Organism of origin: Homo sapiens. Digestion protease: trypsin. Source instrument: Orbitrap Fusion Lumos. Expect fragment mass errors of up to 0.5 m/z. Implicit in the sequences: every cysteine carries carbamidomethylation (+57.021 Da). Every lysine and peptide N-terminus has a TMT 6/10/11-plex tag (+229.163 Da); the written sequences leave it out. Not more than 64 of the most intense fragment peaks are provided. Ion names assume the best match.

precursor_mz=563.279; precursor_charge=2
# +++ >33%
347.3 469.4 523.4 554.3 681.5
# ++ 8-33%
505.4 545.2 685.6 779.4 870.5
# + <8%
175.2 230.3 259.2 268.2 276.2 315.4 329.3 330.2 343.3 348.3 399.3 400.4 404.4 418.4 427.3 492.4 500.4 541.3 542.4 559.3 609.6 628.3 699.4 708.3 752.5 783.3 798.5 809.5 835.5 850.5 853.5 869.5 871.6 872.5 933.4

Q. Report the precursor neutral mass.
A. Applying (m/z − 1.00728) × 2 yields 1124.543 Da.

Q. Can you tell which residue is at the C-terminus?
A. The residue is arginine (R).

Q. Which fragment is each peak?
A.
- 175.2: y1
- 259.2: y2-NH3
- 276.2: y2
- 315.4: a1
- 329.3: y3-H2O
- 343.3: b1
- 347.3: y3
- 400.4: b2
- 469.4: b3-H3PO4
- 541.3: y5-H2O
- 554.3: parent-H2O 2+
- 559.3: y5
- 628.3: y6-H3PO4
- 681.5: b5-H3PO4
- 685.6: y7-H3PO4
- 708.3: y6-H2O
- 752.5: b6-H3PO4
- 779.4: b5
- 850.5: b6
- 853.5: b7-H3PO4
- 933.4: b7-H2O

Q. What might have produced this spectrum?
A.
1) LGS(+79.97)PDATR (0.99)

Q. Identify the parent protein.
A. Regulator of G-protein signaling 14 (RGS14, O43566), residues 201 to 208.